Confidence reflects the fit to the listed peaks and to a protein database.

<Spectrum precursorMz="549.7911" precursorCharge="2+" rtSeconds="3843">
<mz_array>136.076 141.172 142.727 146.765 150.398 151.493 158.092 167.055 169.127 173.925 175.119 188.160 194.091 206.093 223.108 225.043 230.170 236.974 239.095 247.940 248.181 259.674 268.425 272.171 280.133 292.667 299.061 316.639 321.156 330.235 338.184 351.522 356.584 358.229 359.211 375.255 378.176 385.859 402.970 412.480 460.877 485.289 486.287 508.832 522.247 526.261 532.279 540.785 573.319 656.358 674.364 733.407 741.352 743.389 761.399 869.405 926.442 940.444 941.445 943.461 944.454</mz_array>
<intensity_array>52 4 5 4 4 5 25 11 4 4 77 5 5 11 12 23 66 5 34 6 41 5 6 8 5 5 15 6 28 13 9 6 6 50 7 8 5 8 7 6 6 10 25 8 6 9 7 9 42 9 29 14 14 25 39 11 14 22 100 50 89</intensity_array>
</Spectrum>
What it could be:
1) [+229.1629]-QQSTSYR: secure, 99%
Mods: a TMT 6/10/11-plex tag on the N-terminus; Precursor mass error: +0.7 ppm; Intensity explained: 47%; Cleavages seen: 6 of 6; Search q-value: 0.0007; Protein match: Thyroid receptor-interacting protein 11 (TRIP11, Q15643); Position in protein: 91-97; Residues whose order the peaks leave open: none
Labelled peaks:
imm Y	136.076
y1-NH3	158.092
y1	175.119
intact tag	230.170
y2-NH3	321.156
a1	330.235
y2	338.184
b1	358.229
b2	486.287
y4	526.261
p-H2O²⁺	540.785
b3	573.319
b4-H2O	656.358
b4	674.364
a5	733.407
y6	741.352
b5-H2O	743.389
b5	761.399

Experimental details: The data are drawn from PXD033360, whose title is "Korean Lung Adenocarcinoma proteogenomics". The sample was taken from Homo sapiens. Conditions of this sample: material: lung tissue; clinical group: never-smoker lung adenocarcinoma without EGFR or ALK alteration; extract: tryptic peptides, high-pH reversed-phase fraction, global proteome; fraction: 19. Cleavage enzyme: trypsin. Peptides were fragmented with HCD and the spectra were recorded on Q Exactive.